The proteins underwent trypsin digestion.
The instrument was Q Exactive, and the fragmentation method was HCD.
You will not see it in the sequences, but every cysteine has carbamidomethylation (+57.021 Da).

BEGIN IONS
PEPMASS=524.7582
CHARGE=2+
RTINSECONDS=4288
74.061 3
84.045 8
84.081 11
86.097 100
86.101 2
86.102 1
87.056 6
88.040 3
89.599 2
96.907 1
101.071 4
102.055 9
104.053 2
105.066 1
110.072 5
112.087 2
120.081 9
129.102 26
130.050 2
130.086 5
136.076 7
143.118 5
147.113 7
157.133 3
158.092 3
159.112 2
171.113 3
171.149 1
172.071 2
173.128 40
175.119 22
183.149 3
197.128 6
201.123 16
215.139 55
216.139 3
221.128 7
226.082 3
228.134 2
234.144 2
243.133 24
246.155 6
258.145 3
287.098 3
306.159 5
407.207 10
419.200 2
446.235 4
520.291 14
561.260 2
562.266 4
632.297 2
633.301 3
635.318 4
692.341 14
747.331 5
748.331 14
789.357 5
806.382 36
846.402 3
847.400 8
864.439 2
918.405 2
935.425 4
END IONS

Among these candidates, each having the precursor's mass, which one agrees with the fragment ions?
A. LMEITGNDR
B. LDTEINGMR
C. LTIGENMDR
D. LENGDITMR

The answer is D. Matched b and y ion counts: 3 for A, 3 for B, 3 for C and 9 for D.

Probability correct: 99%
Peak identities: 74.06: Imm-T, 84.05: Imm-E-H2O, 86.10: Imm-L/I, 87.06: Imm-N, 88.04: Imm-D, 102.06: Imm-E, 104.05: Imm-M, 112.09: Imm-R-NH3, 158.09: y1-NH3, 172.07: int NG, 175.12: y1, 215.14: a2, 243.13: b2, 287.10: int NGD, 306.16: y2, 407.21: y3, 520.29: y4, 635.32: y5, 692.34: y6, 789.36: y7-NH3, 806.38: y7, 918.41: y8-NH3, 935.43: y8